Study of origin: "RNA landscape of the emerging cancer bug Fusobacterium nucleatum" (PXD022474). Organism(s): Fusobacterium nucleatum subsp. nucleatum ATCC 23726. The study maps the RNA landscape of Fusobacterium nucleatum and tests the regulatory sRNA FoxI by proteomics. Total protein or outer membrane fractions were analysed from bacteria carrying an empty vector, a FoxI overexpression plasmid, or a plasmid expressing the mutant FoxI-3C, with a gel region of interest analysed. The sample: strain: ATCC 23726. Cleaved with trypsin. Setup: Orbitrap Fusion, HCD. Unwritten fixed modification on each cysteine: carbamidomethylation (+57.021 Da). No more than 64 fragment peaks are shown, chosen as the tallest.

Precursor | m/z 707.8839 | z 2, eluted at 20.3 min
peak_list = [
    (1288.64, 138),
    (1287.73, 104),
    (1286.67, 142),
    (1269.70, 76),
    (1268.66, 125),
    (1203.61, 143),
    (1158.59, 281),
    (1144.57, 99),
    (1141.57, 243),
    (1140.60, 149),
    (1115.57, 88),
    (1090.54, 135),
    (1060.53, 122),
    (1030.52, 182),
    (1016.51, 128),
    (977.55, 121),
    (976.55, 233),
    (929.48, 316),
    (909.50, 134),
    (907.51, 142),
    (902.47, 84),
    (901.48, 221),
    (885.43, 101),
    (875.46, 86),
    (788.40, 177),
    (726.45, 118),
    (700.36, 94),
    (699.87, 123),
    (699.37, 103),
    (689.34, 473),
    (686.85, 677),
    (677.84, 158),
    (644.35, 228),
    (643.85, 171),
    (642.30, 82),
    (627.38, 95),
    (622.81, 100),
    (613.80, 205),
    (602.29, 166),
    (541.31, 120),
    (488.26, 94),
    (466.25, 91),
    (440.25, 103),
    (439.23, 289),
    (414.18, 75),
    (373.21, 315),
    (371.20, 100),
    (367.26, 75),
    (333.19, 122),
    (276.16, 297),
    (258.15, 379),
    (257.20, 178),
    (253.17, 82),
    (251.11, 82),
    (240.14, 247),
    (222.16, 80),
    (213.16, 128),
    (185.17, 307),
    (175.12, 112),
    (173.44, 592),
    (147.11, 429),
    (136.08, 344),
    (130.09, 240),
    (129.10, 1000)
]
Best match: KKQELVSYYEK
P(correct): 99%
Lower-ranked matches: n/a
Modified residues: none
Mass error: +2.0 ppm
Matched intensity: 47%
Cleavages seen: 10 of 10
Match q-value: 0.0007
Taxon: Fusobacterium nucleatum
Neutral mass: 1413.753 Da
Order taken from the database: none
Ions assigned:
mz,ion
129.10,y1-H2O
147.11,y1
258.15,y2-H2O
136.08,immonium Y
276.16,y2
439.23,y3
1158.59,y9
1141.57,y9-NH3
130.09,y1-NH3
976.55,b8
644.35,y10++ iso1
901.48,y7
1030.52,y8
257.20,b2
788.40,y6
643.85,y10++
602.29,y4
1286.67,y10
1268.66,b10
699.87,parent-NH3++ iso1
726.45,b6
699.37,parent-NH3++
371.20,int. QEL
627.38,b5